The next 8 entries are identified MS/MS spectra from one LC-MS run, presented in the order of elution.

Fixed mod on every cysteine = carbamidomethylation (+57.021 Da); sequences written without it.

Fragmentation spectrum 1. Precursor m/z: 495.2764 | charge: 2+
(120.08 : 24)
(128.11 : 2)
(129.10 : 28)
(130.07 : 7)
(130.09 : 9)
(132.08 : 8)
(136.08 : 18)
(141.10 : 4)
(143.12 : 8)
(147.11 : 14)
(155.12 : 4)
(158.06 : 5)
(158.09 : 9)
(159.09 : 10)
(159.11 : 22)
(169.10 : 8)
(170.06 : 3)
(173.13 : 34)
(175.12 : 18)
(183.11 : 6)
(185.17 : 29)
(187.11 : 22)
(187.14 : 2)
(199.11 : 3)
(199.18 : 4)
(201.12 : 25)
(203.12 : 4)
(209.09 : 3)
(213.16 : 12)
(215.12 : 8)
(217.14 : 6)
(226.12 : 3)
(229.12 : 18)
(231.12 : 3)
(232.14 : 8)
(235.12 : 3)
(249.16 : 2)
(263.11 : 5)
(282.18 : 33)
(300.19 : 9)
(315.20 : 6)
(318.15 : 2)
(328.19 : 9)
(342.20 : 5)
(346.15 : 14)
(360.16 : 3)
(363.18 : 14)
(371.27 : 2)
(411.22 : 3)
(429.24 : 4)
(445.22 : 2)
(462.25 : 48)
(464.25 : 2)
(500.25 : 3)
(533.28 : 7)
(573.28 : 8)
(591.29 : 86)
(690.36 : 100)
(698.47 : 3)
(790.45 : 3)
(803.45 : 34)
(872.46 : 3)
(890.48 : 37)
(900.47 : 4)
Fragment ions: 175.12 [y1], 232.14 [y2], 363.18 [y3], 462.25 [y4], 591.29 [y5], 690.36 [y6], 803.45 [y7], 890.48 [y8], 187.11 [b2], 300.19 [b3], 158.09 [y1-NH3], 215.12 [y2-NH3], 346.15 [y3-NH3], 445.22 [y4-NH3], 573.28 [y5-H2O], 872.46 [y8-H2O], 169.10 [b2-H2O], 282.18 [b3-H2O], 159.11 [a2], 173.13 [internal SI-CO], 183.11 [internal SI-H2O], 185.17 [internal IV-CO], 201.12 [internal SI], 203.12 [internal VM-CO], 213.16 [internal IV], 229.12 [internal VE], 231.12 [internal VM], 328.19 [internal VEV], 342.20 [internal IVE], 360.16 [internal EVM], 429.24 [internal SIVE]
Candidate: VSIVEVMGR
Est. probability: 99%
PTMs: none
Backbone bonds with an ion: 8 of 8
Measured neutral mass: 988.538 Da
Residues the ladder does not order: none

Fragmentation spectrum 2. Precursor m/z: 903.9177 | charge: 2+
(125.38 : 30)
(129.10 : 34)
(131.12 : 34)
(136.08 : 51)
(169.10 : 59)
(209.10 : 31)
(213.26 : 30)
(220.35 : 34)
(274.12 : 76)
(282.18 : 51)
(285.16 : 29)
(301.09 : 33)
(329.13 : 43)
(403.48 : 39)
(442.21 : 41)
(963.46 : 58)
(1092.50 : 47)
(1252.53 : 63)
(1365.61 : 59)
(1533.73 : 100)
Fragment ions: 963.46 [y9], 1092.50 [y10], 1252.53 [y11], 1365.61 [y12], 1533.73 [y14], 274.12 [b2], 442.21 [b4], 169.10 [internal PA]
Candidate: ICPALCEGSCTLGVNR
Est. probability: 90%
PTMs: only the fixed ones
Backbone bonds with an ion: 5 of 15
Measured neutral mass: 1805.821 Da
Residues the ladder does not order: I1-C2, P3-A4, G8-R16

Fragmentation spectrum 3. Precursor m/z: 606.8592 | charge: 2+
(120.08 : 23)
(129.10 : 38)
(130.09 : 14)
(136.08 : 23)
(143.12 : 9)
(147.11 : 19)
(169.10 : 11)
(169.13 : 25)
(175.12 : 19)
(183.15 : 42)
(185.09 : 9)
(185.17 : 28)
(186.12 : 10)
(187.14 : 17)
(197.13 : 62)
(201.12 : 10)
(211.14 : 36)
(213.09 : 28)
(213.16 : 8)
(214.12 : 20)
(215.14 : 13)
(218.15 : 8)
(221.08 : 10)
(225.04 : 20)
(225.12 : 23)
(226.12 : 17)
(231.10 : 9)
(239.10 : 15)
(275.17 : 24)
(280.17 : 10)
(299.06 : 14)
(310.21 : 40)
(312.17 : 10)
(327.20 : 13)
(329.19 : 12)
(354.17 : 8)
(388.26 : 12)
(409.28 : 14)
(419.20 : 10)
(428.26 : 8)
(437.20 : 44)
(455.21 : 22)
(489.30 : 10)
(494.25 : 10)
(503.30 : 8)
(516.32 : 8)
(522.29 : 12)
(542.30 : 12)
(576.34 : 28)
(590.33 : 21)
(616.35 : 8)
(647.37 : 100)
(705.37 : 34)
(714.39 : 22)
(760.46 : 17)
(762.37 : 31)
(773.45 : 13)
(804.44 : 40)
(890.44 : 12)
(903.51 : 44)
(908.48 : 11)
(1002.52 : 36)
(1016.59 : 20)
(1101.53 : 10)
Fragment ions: 175.12 [y1], 329.19 [y3], 428.26 [y4], 542.30 [y5], 705.37 [y6], 804.44 [y7], 903.51 [y8], 1016.59 [y9], 197.13 [b2], 310.21 [b3], 409.28 [b4], 312.17 [y3-NH3], 169.13 [a2], 136.08 [imm. Y]
Candidate: VPIVVYNVPGR
Est. probability: 99%
PTMs: none
Backbone bonds with an ion: 8 of 10
Measured neutral mass: 1211.704 Da
Residues the ladder does not order: V1-P2, P9-G10

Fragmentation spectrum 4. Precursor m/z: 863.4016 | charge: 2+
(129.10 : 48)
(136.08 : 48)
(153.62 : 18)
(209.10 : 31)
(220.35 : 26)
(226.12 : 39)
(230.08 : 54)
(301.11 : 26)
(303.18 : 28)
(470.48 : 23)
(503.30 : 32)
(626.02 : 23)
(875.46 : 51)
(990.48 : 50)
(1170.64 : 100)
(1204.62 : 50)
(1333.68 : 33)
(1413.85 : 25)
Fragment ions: 303.18 [y3], 503.30 [y5], 875.46 [y9], 990.48 [y10], 1204.62 [y12], 1333.68 [y13], 230.08 [b2], 136.08 [imm. Y]
Candidate: DNYETLDGTDVTVAGR
Est. probability: 90%
PTMs: none
Backbone bonds with an ion: 7 of 15
Measured neutral mass: 1724.789 Da
Residues the ladder does not order: D1-N2, T5-L6, G8-V11, T12-V13, A14-R16

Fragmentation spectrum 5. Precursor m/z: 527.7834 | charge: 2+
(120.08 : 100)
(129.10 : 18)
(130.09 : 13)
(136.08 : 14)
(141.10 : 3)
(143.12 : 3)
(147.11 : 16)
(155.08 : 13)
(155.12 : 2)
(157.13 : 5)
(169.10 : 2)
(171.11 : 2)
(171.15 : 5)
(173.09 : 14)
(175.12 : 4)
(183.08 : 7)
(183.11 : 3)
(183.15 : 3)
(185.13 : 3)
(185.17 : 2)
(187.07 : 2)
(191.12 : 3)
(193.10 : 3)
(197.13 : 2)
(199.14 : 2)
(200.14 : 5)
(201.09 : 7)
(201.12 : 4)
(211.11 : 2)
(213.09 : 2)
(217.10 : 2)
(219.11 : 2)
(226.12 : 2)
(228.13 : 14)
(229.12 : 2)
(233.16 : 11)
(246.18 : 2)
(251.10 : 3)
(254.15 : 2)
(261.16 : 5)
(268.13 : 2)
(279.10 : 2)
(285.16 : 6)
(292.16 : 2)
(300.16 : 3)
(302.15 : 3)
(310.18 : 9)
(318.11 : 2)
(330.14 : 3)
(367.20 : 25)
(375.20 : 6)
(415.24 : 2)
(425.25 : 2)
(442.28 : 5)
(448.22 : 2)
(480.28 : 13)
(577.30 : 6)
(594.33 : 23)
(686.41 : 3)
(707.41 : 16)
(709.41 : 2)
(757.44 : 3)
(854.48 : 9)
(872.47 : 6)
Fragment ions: 147.11 [y1], 310.18 [y2], 367.20 [y3], 480.28 [y4], 594.33 [y5], 707.41 [y6], 854.48 [y7], 201.09 [b2], 129.10 [y1-H2O], 130.09 [y1-NH3], 292.16 [y2-H2O], 577.30 [y5-NH3], 183.08 [b2-H2O], 330.14 [b3-H2O], 173.09 [a2], 143.12 [internal IG-CO], 171.11 [internal IG], 191.12 [internal AF-CO], 200.14 [internal LN-CO], 219.11 [internal AF], 228.13 [internal LN], 233.16 [internal FL-CO], 261.16 [internal FL], 285.16 [internal NIG], 375.20 [internal FLN], 448.22 [internal NIGY], 120.08 [imm. F], 136.08 [imm. Y]
Candidate: EAFLNIGYK
Est. probability: 99%
PTMs: none
Backbone bonds with an ion: 7 of 8
Measured neutral mass: 1053.552 Da
Residues the ladder does not order: E1-A2

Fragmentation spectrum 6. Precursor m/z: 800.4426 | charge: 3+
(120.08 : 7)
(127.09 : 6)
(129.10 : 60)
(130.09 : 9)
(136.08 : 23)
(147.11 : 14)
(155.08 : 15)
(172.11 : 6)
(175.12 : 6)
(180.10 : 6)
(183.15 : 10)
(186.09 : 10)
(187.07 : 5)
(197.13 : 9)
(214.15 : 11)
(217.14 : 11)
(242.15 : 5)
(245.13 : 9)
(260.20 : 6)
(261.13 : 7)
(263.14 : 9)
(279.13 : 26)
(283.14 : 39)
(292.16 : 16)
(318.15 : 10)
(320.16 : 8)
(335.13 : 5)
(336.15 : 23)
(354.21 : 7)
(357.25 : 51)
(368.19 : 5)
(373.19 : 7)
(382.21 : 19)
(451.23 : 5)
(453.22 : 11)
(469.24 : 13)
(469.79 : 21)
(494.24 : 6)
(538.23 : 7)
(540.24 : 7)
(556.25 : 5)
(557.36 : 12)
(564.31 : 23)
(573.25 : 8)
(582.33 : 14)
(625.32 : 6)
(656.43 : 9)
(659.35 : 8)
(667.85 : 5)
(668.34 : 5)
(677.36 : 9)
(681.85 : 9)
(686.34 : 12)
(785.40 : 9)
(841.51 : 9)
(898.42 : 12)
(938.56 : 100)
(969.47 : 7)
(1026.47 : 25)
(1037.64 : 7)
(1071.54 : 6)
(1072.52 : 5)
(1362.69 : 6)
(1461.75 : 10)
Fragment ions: 147.11 [y1], 260.20 [y2], 357.25 [y3], 557.36 [y5], 656.43 [y6], 841.51 [y8], 938.56 [y9], 469.79 [y9(2+)], 1037.64 [y10], 292.16 [b2], 677.36 [b6], 1362.69 [b12], 681.85 [b12(2+)], 1461.75 [b13], 129.10 [y1-H2O], 130.09 [y1-NH3], 659.35 [b6-H2O], 283.14 [internal PGQ], 382.21 [internal VPGQ], 469.24 [internal PGQVS], 136.08 [imm. Y]
Candidate: YKGQSIKEGEELVPGQVSIPLK
Est. probability: 99%
PTMs: none
Backbone bonds with an ion: 10 of 21
Measured neutral mass: 2398.306 Da
Residues the ladder does not order: Y1-K2, G3-I6, K7-L12, G15-Q16, S18-I19

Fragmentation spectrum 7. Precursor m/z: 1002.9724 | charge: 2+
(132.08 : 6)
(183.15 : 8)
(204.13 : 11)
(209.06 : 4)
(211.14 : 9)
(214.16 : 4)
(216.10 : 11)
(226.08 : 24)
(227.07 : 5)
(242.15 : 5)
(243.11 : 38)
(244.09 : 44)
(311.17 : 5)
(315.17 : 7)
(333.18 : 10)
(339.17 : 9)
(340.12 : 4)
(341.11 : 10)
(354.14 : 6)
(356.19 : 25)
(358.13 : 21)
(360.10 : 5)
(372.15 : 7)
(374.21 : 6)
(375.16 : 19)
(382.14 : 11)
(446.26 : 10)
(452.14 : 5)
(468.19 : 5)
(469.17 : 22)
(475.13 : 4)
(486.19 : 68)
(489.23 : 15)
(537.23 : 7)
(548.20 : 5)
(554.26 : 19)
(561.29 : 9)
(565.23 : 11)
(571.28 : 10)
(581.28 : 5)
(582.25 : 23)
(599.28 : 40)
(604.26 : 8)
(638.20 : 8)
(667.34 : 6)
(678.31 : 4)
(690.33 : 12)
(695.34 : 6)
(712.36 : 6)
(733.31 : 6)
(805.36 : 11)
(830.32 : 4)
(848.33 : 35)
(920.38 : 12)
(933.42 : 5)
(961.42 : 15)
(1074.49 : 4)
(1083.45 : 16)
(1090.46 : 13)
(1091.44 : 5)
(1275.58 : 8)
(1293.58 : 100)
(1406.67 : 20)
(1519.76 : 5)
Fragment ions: 204.13 [y2], 333.18 [y3], 446.26 [y4], 561.29 [y5], 690.33 [y6], 805.36 [y7], 920.38 [y8], 1083.45 [y9], 1293.58 [y11], 1406.67 [y12], 1519.76 [y13], 244.09 [b2], 358.13 [b3], 486.19 [b4], 599.28 [b5], 712.36 [b6], 315.17 [y3-H2O], 1275.58 [y11-H2O], 226.08 [b2-H2O], 227.07 [b2-NH3], 340.12 [b3-H2O], 341.11 [b3-NH3], 469.17 [b4-NH3], 582.25 [b5-NH3], 695.34 [b6-NH3], 216.10 [a2], 571.28 [a5], 183.15 [internal IP-CO], 211.14 [internal IP], 214.16 [internal QI-CO], 242.15 [internal QI], 243.11 [internal NQ], 354.14 [internal ENQ-H2O], 356.19 [internal NQI], 360.10 [internal DDE], 372.15 [internal ENQ], 374.21 [internal PLY], 475.13 [internal DDED], 489.23 [internal PLYD], 604.26 [internal PLYDD], 733.31 [internal PLYDDE]
Candidate: NENQIIPLYDDEDIEGK
Est. probability: 99%
PTMs: none
Backbone bonds with an ion: 13 of 16
Measured neutral mass: 2003.930 Da
Residues the ladder does not order: N1-E2, P7-L8, G16-K17

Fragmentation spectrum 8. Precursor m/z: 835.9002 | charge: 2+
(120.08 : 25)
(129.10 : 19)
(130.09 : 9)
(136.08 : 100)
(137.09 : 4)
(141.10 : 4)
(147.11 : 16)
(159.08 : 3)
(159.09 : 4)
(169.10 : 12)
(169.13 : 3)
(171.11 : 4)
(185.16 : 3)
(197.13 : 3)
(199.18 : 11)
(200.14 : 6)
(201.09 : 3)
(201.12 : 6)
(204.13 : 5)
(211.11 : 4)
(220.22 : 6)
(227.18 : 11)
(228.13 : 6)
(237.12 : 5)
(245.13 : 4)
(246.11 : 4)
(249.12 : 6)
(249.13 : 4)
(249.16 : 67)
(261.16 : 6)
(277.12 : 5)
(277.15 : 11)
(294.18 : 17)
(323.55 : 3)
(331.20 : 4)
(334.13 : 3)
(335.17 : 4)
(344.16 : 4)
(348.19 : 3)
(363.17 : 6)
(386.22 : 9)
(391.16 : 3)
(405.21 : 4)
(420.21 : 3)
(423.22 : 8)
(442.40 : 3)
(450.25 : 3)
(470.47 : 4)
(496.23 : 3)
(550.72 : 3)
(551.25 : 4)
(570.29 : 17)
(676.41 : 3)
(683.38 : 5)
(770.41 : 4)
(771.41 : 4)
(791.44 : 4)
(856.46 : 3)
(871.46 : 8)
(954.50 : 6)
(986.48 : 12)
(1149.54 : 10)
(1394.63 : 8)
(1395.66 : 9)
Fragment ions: 147.11 [y1], 294.18 [y2], 423.22 [y3], 570.29 [y4], 683.38 [y5], 770.41 [y6], 871.46 [y7], 986.48 [y8], 1149.54 [y9], 1394.63 [y12], 277.15 [b2], 129.10 [y1-H2O], 130.09 [y1-NH3], 405.21 [y3-H2O], 249.16 [a2], 159.08 [internal GT], 201.12 [internal IS], 246.11 [internal SGT], 249.12 [internal FE-CO], 261.16 [internal IF], 277.12 [internal FE], 348.19 [internal SIF], 120.08 [imm. F], 136.08 [imm. Y]
Candidate: YISGTYDTSIFEFK
Est. probability: 99%
PTMs: none
Backbone bonds with an ion: 10 of 13
Measured neutral mass: 1669.786 Da
Residues the ladder does not order: Y1-I2, S3-T5

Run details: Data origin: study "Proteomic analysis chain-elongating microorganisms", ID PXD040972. Experimental condition: organism: Clostridium kluyveri-dominated enrichment culture; material: cell pellet; medium: mineral medium. The peptides result from digestion with trypsin. Instrument: Q Exactive, HCD.